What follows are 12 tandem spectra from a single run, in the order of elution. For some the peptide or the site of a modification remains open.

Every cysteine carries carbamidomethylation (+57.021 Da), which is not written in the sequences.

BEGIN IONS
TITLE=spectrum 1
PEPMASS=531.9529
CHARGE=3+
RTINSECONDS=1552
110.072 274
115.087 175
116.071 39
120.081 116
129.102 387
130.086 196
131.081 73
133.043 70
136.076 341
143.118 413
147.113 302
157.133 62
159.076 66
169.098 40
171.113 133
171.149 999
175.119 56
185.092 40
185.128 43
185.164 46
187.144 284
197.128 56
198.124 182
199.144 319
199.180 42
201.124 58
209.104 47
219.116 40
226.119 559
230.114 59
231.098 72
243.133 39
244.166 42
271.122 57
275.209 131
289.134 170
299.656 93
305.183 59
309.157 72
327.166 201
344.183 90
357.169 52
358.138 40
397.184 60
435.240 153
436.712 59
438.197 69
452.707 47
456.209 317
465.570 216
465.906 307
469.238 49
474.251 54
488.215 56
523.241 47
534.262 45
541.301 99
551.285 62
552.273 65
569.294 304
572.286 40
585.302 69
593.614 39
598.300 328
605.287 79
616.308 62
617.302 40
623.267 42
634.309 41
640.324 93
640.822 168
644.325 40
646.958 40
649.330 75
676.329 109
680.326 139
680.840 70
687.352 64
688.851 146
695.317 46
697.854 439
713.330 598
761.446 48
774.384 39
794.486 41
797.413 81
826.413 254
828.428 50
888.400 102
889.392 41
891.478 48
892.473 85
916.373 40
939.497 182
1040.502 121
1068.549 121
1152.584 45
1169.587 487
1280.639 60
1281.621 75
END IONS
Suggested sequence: VVPQTELIDYCKK with an M+1 precursor
Confidence: 99%
Fragment matches: 171.149 -> a2, 713.330 -> y5, 226.119 -> internal-PQ, 1169.587 -> y9, 697.854 -> y11^2+, 129.102 -> y1-18, 136.076 -> immonium Y, 598.300 -> y4, 199.144 -> b2, 456.209 -> internal-PQTE, 465.906 -> y11^3+ isotope, 569.294 -> internal-PQTEL, 147.113 -> y1, 826.413 -> y6, 465.570 -> y11^3+, 327.166 -> internal-PQT, 130.086 -> y1-17, 198.124 -> internal-PQ-28, 939.497 -> y7, 289.134 -> internal-CK, 640.822 -> y10-17^2+, 435.240 -> y3, 688.851 -> y11-18^2+, 275.209 -> y2, 1068.549 -> y8, 299.656 -> y4^2+, 640.324 -> y10-18^2+, 344.183 -> internal-TEL, 649.330 -> y10^2+, 231.098 -> internal-TE, 309.157 -> internal-PQT-18, 133.043 -> immonium C(cam), 585.302 -> y9^2+, 230.114 -> internal-QT, 197.128 -> internal-VP, 357.169 -> y5^2+, 695.317 -> y5-18, 243.133 -> internal-EL

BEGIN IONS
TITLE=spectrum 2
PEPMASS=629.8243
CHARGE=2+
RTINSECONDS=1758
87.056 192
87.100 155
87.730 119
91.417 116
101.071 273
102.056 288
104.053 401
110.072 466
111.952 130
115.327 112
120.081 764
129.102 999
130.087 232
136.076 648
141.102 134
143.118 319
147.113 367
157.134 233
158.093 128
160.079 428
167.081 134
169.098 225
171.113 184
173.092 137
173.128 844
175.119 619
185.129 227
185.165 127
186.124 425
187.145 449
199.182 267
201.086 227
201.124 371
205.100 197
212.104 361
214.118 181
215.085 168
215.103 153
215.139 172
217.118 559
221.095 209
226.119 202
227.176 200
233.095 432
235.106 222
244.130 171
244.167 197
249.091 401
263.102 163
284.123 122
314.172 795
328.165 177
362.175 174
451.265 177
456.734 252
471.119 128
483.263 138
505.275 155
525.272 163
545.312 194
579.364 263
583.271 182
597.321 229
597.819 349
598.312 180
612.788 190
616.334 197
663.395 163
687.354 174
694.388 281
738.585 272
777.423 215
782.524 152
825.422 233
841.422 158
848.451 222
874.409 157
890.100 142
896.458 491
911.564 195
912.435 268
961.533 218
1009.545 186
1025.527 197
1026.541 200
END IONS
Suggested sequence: M[+15.9949]TLAMDKIYR with an M+1 precursor
Confidence: 85%
Other possibilities: MTLAM[+15.9949]DKIYR with an M+1 precursor (10%)
Fragment matches (best match): 136.076 -> immonium Y, 175.119 -> y1, 896.458 -> y7, 104.053 -> immonium M, 249.091 -> b2, 597.819 -> precursor-64^2+ isotope, 694.388 -> y5, 579.364 -> y4, 825.422 -> y6, 597.321 -> precursor-64^2+, 221.095 -> a2, 1009.545 -> y8, 451.265 -> y3, 362.175 -> b3, 505.275 -> y8^2+, 158.093 -> y1-17

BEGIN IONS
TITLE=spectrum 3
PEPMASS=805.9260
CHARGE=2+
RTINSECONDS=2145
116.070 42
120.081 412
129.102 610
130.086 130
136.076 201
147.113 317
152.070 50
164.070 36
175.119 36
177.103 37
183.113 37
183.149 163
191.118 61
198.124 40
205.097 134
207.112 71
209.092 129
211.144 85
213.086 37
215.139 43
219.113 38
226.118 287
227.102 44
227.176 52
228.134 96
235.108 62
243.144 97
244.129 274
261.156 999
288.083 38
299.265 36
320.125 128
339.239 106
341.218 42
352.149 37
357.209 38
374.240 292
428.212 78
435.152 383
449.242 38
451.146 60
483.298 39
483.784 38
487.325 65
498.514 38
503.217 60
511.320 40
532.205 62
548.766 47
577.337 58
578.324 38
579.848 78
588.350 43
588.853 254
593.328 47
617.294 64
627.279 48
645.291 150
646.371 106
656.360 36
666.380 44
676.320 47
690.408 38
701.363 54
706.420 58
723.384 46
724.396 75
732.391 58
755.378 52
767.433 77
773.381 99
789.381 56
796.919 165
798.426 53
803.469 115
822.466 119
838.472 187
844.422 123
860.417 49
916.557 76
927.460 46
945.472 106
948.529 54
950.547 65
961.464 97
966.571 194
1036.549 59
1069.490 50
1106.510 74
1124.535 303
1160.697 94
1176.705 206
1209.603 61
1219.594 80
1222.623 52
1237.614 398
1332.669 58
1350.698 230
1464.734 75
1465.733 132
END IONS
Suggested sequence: no peptide assigned

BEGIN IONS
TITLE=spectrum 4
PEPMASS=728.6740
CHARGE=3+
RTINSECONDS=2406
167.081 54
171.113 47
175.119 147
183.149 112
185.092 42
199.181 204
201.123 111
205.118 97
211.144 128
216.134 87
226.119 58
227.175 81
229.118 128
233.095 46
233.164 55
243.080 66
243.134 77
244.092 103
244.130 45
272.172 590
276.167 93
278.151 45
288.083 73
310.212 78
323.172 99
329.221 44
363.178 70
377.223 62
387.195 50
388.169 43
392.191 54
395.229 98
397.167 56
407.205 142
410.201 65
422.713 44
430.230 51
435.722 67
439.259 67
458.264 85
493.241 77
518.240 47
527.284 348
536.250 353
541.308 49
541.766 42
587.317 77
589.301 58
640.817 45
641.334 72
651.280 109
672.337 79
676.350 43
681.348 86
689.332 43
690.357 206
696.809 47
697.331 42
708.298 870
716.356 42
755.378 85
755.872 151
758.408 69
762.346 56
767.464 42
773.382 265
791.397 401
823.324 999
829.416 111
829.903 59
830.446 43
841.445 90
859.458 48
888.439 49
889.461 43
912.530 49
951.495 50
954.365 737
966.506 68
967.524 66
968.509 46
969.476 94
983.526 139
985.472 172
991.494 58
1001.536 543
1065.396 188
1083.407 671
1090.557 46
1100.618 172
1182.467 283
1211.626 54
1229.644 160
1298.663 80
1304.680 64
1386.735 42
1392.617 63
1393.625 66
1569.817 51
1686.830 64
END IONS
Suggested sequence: SKIEMTTPLVEMDGDEMTR with an M+1 precursor
Confidence: 99%
Fragment matches: 823.324 -> y7, 708.298 -> y6, 954.365 -> y8, 1083.407 -> y9, 1001.536 -> b9, 791.397 -> b7, 536.250 -> y4, 1182.467 -> y10, 773.382 -> b7-18, 690.357 -> b6, 1065.396 -> y9-18, 1229.644 -> b11, 175.119 -> y1, 407.205 -> y3, 983.526 -> b9-18, 211.144 -> internal-PL, 229.118 -> internal-VE, 183.149 -> internal-PL-28, 201.123 -> internal-VE-28, 651.280 -> y5, 276.167 -> y2, 216.134 -> b2, 458.264 -> b4, 672.337 -> b6-18, 310.212 -> internal-PLV, 243.134 -> internal-IE, 288.083 -> internal-DGD, 435.722 -> b8-18^2+, 439.259 -> internal-PLVE, 1393.625 -> y12 isotope, 1392.617 -> y12, 589.301 -> b5, 1211.626 -> b11-18, 387.195 -> b7-18^2+, 888.439 -> b8, 696.809 -> y12^2+, 518.240 -> y4-18, 233.095 -> internal-MT, 329.221 -> b3

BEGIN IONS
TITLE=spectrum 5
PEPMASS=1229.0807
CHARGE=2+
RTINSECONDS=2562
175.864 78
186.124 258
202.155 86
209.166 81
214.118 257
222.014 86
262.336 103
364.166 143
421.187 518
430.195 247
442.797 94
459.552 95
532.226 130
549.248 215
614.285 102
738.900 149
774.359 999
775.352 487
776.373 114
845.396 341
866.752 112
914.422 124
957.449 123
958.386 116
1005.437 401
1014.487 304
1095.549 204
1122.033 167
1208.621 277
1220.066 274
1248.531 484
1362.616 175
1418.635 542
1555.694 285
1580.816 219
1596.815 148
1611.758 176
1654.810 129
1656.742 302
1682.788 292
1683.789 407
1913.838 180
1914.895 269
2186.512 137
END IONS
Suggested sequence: NVTDISGLTHGIGWCAPQQGGCK with an M+1 precursor
Confidence: 99%
Fragment matches: 774.359 -> y7, 1418.635 -> y13, 421.187 -> y4, 1248.531 -> y11, 1683.789 -> b16 isotope, 1005.437 -> y9, 845.396 -> y8, 1656.742 -> y15, 1682.788 -> b16, 1555.694 -> y14, 1208.621 -> b12, 1220.066 -> precursor-17^2+, 186.124 -> a2, 214.118 -> b2, 430.195 -> b4, 549.248 -> y5, 1095.549 -> b11, 1611.758 -> b15, 1122.033 -> y21^2+, 364.166 -> y3, 532.226 -> y5-17, 1654.810 -> a16, 957.449 -> y18^2+

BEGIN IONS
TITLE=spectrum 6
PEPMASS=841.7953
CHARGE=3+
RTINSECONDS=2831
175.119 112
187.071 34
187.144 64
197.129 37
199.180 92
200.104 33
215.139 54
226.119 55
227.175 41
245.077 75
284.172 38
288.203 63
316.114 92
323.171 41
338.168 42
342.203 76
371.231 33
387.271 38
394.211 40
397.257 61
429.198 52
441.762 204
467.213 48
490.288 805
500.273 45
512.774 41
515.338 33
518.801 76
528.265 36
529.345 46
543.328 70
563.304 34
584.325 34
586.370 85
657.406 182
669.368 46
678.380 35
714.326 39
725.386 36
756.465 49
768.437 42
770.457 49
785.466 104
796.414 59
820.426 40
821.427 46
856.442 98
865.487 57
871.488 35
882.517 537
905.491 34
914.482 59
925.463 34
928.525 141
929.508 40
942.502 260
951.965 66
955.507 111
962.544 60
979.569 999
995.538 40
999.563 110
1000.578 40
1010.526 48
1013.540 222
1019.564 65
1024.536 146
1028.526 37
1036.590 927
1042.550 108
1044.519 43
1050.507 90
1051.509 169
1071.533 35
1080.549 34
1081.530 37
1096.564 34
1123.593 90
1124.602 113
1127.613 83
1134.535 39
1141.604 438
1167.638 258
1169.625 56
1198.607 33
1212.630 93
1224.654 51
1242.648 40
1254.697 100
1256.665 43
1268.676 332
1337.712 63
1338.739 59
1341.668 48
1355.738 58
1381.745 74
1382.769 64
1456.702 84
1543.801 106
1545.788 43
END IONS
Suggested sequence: LKEELGGEVSVITMGPPQAAQVIR with an M+1 precursor
Confidence: 99%
Fragment matches: 979.569 -> y9, 1036.590 -> y10, 490.288 -> y9^2+, 882.517 -> y8, 1141.604 -> b11, 1268.676 -> y12, 1167.638 -> y11, 441.762 -> y8^2+, 657.406 -> y6, 1024.536 -> b10-18, 1124.602 -> b11-17, 175.119 -> y1, 955.507 -> b9, 1042.550 -> b10, 1543.801 -> b15, 785.466 -> y7, 1254.697 -> b12, 856.442 -> b8, 1123.593 -> b11-18, 586.370 -> y5, 518.801 -> y10^2+, 1381.745 -> y13, 1019.564 -> y10-17, 187.144 -> internal-IT-28, 288.203 -> y2, 1337.712 -> b13-18, 962.544 -> y9-17, 1338.739 -> b13-17, 1355.738 -> b13, 865.487 -> y8-17, 226.119 -> internal-PQ, 215.139 -> internal-IT, 429.198 -> internal-EELG, 669.368 -> b13-18^2+, 500.273 -> b4, 768.437 -> y7-17, 323.171 -> internal-PPQ, 512.774 -> b10-18^2+, 394.211 -> internal-PPQA, 995.538 -> b20-18^2+, 387.271 -> y3, 197.129 -> internal-IT-18, 678.380 -> b13^2+, 187.071 -> internal-GE, 584.325 -> y11^2+, 200.104 -> internal-QA, 371.231 -> b3, 515.338 -> y4

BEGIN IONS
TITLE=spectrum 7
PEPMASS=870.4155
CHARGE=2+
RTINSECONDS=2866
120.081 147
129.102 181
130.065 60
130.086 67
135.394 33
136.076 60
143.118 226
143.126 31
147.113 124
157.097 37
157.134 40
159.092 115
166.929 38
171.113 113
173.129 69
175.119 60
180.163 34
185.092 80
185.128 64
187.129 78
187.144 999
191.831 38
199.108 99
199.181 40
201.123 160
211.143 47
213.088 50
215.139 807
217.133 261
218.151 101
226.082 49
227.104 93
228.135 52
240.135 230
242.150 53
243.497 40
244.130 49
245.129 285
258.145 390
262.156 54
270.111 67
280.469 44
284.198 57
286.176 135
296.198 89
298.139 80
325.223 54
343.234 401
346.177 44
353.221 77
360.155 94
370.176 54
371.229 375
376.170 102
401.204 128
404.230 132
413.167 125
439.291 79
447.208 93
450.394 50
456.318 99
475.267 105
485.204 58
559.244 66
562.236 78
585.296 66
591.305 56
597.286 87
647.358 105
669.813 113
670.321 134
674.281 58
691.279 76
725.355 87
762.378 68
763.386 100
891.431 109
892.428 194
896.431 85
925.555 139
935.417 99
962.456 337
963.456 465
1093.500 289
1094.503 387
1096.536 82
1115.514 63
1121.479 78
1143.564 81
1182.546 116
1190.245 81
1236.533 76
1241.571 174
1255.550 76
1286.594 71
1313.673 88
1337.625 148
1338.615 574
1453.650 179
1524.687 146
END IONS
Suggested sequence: TLADPFMAEDTAAWAK with an M+2 precursor
Confidence: 99%
Fragment matches: 187.144 -> a2, 215.139 -> b2, 963.456 -> y9 isotope, 1094.503 -> y10 isotope, 962.456 -> y9, 1093.500 -> y10, 892.428 -> y8 isotope, 129.102 -> y1-18, 201.123 -> y2-17, 1337.625 -> y12, 120.081 -> immonium F, 286.176 -> b3, 404.230 -> y3, 401.204 -> b4, 147.113 -> y1, 159.092 -> immonium W, 891.431 -> y8, 475.267 -> y4, 647.358 -> y6, 376.170 -> internal-PFM, 218.151 -> y2, 763.386 -> y7 isotope, 360.155 -> internal-DPF, 447.208 -> internal-PFMA, 691.279 -> internal-PFMAED, 762.378 -> y7, 130.086 -> y1-17, 244.130 -> internal-TAA

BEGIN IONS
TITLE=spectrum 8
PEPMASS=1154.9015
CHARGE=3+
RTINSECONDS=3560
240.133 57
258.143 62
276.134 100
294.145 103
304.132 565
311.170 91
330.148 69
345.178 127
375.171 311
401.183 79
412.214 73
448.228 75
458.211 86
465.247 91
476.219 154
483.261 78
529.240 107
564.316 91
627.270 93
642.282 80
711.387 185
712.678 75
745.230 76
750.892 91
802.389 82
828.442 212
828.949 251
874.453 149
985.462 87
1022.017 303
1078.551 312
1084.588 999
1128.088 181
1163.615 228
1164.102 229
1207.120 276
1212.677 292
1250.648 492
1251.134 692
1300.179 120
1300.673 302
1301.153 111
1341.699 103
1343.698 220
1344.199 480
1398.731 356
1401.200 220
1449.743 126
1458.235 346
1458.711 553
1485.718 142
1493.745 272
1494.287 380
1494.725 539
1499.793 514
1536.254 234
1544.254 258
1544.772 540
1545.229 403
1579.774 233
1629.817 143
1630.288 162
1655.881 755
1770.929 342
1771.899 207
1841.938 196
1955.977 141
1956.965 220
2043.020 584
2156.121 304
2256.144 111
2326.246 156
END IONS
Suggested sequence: GM[+15.9949]VATANDSVSSAVISNADGVTGEKPLYFFLER with an M+1 precursor
Confidence: 85%
Other possibilities: GM[+15.9949]VATAN[+0.9840]DSVSSAVISNADGVTGEKPLYFFLER (15%)
Fragment matches (best match): 1084.588 -> y8, 1655.881 -> y14, 2043.020 -> y18, 304.132 -> b3, 1499.793 -> y12, 1250.648 -> y23^2+, 1344.199 -> y25^2+ isotope, 1398.731 -> y11, 1458.235 -> y27^2+, 1770.929 -> y15, 1078.551 -> y19^2+, 375.171 -> b4, 2156.121 -> y19, 1022.017 -> y18^2+, 1300.673 -> y24^2+ isotope, 1212.677 -> y9, 1207.120 -> y22^2+, 1493.745 -> y28^2+, 1544.254 -> y29^2+, 828.949 -> y14^2+ isotope, 1579.774 -> b31^2+, 1163.615 -> y21^2+, 1401.200 -> y26^2+, 1956.965 -> y17 isotope, 1343.698 -> y25^2+, 828.442 -> y14^2+, 1841.938 -> y16, 711.387 -> y5, 1128.088 -> y20^2+, 2326.246 -> y21, 476.219 -> b5, 874.453 -> y6, 1955.977 -> y17, 345.178 -> internal-VSSA, 1300.179 -> y24^2+, 529.240 -> b6-18, 1341.699 -> y10, 276.134 -> a3, 564.316 -> y4, 311.170 -> b4-64, 985.462 -> b11-64, 458.211 -> b5-18, 483.261 -> b6-64, 240.133 -> b3-64

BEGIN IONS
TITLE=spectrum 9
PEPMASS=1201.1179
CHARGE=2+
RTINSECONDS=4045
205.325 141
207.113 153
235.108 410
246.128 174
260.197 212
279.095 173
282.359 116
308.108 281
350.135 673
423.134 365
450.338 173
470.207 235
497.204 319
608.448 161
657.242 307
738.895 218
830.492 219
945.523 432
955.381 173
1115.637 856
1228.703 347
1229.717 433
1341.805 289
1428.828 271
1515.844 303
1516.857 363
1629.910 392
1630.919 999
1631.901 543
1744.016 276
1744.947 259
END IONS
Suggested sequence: AYDFCINSSLLGIDQTVELIK with an M+2 precursor
Confidence: 99%
Fragment matches: 1630.919 -> y15 isotope, 1115.637 -> y10, 350.135 -> b3, 945.523 -> y8, 235.108 -> b2, 1629.910 -> y15, 423.134 -> internal-DFC, 1516.857 -> y14 isotope, 1228.703 -> y11, 497.204 -> b4, 657.242 -> b5, 1515.844 -> y14, 1341.805 -> y12, 308.108 -> internal-FC, 1428.828 -> y13, 830.492 -> y7, 260.197 -> y2, 279.095 -> internal-YD, 207.113 -> a2

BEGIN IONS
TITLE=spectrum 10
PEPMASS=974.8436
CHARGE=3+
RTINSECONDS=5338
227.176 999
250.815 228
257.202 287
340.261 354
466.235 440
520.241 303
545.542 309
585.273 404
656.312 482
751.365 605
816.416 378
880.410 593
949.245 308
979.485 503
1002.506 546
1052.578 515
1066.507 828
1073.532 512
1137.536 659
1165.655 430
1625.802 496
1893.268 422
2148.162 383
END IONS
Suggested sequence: ILIPMINEAIGIYADGVASVEGIDTAM[+15.9949]K with an M+2 precursor
Confidence: 85%
Fragment matches: 227.176 -> b2, 1066.507 -> y10, 1137.536 -> y11, 751.365 -> y7, 880.410 -> y8, 1002.506 -> y10-64, 979.485 -> y9, 656.312 -> internal-PMINEA, 466.235 -> y4, 1165.655 -> b11, 585.273 -> internal-PMINE, 816.416 -> y8-64, 340.261 -> b3

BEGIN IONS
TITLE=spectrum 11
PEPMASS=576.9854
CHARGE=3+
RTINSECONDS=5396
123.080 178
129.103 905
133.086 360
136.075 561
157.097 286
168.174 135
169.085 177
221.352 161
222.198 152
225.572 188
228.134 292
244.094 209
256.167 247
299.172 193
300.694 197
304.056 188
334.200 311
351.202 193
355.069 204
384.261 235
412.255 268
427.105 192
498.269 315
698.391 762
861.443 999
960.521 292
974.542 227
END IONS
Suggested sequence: GVAALIDQVYSLFGFK with an M+1 precursor
Confidence: 99%
Fragment matches: 861.443 -> y7, 129.103 -> a2, 698.391 -> y6, 136.075 -> immonium Y, 498.269 -> y4, 228.134 -> b3, 960.521 -> y8, 157.097 -> b2, 412.255 -> b5, 256.167 -> internal-AAL, 384.261 -> a5, 244.094 -> internal-DQ, 299.172 -> b4, 351.202 -> y3

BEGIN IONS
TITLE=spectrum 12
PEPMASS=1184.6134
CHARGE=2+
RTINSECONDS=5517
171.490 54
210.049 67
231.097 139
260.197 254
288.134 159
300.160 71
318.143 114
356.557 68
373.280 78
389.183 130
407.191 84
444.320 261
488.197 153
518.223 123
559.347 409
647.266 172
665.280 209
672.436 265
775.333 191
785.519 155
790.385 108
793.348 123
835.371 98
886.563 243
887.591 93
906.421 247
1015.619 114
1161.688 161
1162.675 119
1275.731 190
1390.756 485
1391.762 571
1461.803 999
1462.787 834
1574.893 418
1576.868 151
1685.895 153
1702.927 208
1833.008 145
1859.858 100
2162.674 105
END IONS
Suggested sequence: ASFTEEQLADNFQTLIDAIIK with an M+1 precursor
Confidence: 99%
Fragment matches: 1461.803 -> y13, 1391.762 -> y12 isotope, 1390.756 -> y12, 1574.893 -> y14, 559.347 -> y5, 672.436 -> y6, 444.320 -> y4, 260.197 -> y2, 906.421 -> b8, 886.563 -> y8, 665.280 -> b6, 1702.927 -> y15, 775.333 -> b7-18, 1275.731 -> y11, 647.266 -> b6-18, 1161.688 -> y10, 288.134 -> b3-18, 785.519 -> y7, 1685.895 -> y15-17, 488.197 -> internal-TEEQ, 231.097 -> internal-TE, 389.183 -> b4-18, 518.223 -> b5-18, 793.348 -> b7, 407.191 -> b4, 373.280 -> y3

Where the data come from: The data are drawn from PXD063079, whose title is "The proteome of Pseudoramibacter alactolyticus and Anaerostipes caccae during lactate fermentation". Species listed for the study: Anaerostipes caccae and Pseudoramibacter alactolyticus. Mid-exponential cell pellets lysed by bead beating in deoxycholate/B-PER, TCA precipitation, reduction/alkylation, trypsin digestion, C18 tip cleanup; label-free nanoLC-MS/MS on Q Exactive, C18, positive mode, Top10 DDA. Conditions of this sample: material: cells; time: mid-exponential phase. Protease used: trypsin. The measurements used Q Exactive as the mass spectrometer and HCD for fragmentation.